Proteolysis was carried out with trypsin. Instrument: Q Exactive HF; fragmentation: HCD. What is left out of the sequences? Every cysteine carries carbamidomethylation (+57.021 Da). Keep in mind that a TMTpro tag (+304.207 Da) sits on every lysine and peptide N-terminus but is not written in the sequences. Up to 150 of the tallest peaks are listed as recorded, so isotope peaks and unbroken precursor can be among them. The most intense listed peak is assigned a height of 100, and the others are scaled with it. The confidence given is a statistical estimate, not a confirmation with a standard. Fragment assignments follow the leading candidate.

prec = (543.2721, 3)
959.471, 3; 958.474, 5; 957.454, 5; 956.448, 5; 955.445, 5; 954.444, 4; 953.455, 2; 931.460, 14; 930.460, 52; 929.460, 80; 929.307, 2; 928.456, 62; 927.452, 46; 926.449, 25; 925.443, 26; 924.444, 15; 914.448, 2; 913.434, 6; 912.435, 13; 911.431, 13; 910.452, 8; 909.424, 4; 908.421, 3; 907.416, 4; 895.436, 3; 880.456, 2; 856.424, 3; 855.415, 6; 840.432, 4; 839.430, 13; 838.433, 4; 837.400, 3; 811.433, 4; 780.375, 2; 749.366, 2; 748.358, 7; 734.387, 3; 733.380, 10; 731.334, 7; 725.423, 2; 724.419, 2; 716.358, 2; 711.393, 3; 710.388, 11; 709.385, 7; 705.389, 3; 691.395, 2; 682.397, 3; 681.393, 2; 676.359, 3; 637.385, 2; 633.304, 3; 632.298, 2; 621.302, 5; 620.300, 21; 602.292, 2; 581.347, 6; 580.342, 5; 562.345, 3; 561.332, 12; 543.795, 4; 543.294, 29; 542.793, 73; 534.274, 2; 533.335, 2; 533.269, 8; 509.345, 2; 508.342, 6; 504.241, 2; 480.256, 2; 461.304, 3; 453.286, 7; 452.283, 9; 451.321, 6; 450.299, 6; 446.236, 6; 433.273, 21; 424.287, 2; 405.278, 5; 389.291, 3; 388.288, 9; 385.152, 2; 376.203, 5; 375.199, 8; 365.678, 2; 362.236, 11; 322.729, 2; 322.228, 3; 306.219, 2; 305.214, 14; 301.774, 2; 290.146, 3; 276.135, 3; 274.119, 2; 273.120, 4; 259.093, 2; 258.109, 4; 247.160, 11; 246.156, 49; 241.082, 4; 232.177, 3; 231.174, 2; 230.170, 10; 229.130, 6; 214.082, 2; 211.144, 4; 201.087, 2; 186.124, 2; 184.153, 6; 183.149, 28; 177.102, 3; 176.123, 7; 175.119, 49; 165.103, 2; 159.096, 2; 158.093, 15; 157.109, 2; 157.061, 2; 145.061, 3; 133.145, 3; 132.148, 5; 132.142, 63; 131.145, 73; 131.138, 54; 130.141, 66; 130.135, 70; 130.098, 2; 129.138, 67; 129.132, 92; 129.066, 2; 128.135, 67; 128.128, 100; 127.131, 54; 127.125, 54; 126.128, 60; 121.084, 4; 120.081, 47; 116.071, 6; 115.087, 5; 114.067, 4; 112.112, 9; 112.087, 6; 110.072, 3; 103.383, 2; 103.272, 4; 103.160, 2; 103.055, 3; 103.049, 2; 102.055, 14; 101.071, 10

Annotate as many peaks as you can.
[(175.12, "y1 +R"), (290.15, "y2 +D"), (446.24, "y4 +GV"), (533.27, "y5 +S"), (620.30, "y6 +S"), (748.36, "y7 +Q"), (895.44, "y8 +F"), (362.24, "b1 +G"), (433.27, "b2 +A"), (561.33, "b3 +Q"), (676.36, "b4 +N(deam)"), (733.38, "b5 +G"), (880.46, "b6 +F"), (157.11, "y1-18"), (158.09, "y1-17"), (273.12, "y2-17"), (602.29, "y6-18"), (731.33, "y7-17"), (365.68, "y7-18^2+"), (716.36, "b5-17"), (405.28, "a2"), (533.34, "a3"), (705.39, "a5"), (101.07, "Imm-Q"), (112.09, "Imm-R-17"), (120.08, "Imm-F"), (305.21, "cleaved tag"), (126.13, "reporter ion"), (127.13, "reporter ion"), (127.13, "reporter ion"), (128.13, "reporter ion"), (128.14, "reporter ion"), (129.13, "reporter ion"), (129.14, "reporter ion"), (130.14, "reporter ion"), (130.14, "reporter ion"), (131.14, "reporter ion"), (131.15, "reporter ion"), (132.14, "reporter ion"), (132.15, "reporter ion"), (133.15, "reporter ion"), (121.08, "Imm-F iso1"), (159.10, "y1-17 iso1"), (176.12, "y1 iso1"), (306.22, "cleaved tag iso1"), (534.27, "y5 iso1"), (621.30, "y6 iso1"), (734.39, "b5 iso1"), (749.37, "y7 iso1")]

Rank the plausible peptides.
1) GAQN(deam)GFQSSGVDR [99%]

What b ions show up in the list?
b1, b2, b3, b4, b5 and b6.